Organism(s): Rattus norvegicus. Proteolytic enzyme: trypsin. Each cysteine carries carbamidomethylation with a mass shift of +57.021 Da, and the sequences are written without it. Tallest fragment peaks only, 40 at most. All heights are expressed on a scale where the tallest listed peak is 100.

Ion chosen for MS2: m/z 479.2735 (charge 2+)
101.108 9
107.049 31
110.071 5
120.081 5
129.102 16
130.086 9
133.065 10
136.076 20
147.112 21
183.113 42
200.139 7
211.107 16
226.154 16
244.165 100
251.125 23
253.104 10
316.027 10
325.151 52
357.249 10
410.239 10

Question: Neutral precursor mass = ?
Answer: Neutral mass = 2 × (m/z − 1.00728) = 956.532 Da.

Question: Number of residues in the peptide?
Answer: Length: 8 residues.

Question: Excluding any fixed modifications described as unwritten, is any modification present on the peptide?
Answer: Yes, it bears cyclisation to pyroglutamate on the N-terminus.

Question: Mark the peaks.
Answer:
m/z 147.112: y1
m/z 244.165: y2
m/z 357.249: y3
m/z 211.107: b2
m/z 325.151: b3
m/z 129.102: y1-18
m/z 130.086: y1-17
m/z 226.154: y2-18
m/z 183.113: a2
m/z 101.108: imm K
m/z 136.076: imm Y

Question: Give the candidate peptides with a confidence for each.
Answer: [Gln->pyro-Glu]-QVNLYIPK
Probability: 99%

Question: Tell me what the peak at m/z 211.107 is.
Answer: Identity of m/z 211.107: b2 - the first 2 residues (QV), charge 1+.

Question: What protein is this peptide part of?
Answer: Corticosteroid-binding globulin (Serpina6, P31211), residues 288 to 295.

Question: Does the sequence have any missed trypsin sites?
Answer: None were missed.